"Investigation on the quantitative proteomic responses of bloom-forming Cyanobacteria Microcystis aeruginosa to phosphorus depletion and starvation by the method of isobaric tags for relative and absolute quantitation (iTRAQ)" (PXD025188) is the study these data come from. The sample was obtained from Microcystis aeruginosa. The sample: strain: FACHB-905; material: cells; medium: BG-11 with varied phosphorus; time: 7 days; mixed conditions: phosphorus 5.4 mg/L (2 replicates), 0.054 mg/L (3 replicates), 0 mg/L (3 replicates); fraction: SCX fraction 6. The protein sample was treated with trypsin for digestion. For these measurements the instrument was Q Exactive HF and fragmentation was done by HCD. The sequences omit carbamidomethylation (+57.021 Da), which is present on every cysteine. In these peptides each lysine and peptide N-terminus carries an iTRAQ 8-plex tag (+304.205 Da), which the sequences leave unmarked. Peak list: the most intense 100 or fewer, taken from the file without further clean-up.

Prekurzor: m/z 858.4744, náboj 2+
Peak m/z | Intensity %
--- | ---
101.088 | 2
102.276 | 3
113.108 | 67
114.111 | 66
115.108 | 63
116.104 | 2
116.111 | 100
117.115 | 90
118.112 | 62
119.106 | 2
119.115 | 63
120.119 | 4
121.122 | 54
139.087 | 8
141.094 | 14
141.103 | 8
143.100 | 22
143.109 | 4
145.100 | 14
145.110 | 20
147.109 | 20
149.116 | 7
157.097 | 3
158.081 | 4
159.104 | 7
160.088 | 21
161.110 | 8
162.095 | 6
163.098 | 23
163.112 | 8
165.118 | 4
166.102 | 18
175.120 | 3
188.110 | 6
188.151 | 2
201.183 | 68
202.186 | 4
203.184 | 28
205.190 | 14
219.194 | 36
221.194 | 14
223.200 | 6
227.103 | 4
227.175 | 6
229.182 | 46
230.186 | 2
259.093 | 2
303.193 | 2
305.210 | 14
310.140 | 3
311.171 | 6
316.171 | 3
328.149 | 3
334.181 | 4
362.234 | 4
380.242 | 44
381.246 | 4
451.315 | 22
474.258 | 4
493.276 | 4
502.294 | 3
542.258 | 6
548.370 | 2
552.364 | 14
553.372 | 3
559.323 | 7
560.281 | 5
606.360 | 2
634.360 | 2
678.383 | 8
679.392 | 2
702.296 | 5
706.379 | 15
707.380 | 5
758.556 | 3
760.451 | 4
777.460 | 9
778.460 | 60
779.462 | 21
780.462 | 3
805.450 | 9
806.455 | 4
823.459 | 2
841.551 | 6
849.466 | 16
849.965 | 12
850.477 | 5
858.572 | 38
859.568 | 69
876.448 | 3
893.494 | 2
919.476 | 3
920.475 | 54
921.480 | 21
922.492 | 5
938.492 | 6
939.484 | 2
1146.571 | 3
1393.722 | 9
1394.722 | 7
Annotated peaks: y1 (451.32) | y2 (552.36) | y4 (778.46) | y5 (893.49) | b1 (362.23) | b6 (823.46) | b7 (938.49) | y4-H2O (760.45) | y5-NH3 (876.45) | b3-H2O (502.29) | b4-H2O (559.32) | b5-H2O (706.38) | b6-H2O (805.45) | b7-H2O (920.48) | b9-H2O (1146.57) | prec-H2O++ (849.47) | internal PET-H2O (310.14) | internal PET (328.15) | whole tag (305.21) | reporter (113.11) | reporter (114.11) | reporter (115.11) | reporter (116.10) | reporter (116.11) | reporter (117.12) | reporter (118.11) | reporter (119.11) | reporter (119.12) | reporter (120.12) | reporter (121.12) | y2 isotope (553.37) | b5-H2O isotope (707.38) | y4 isotope (779.46) | y4 2nd isotope (780.46) | b6-H2O isotope (806.46) | prec-H2O++ isotope (849.97) | b7-H2O isotope (921.48)
Call: GTGGFVDPETK
Conf.: 99%
Modifications: only the fixed ones; Theoretical neutral mass: 1714.9351 Da; Explained intensity: 55%; Bond coverage: 5 of 10; Observed mass: 1714.934 Da; Residues the ladder does not order: T2-V6, P8-E9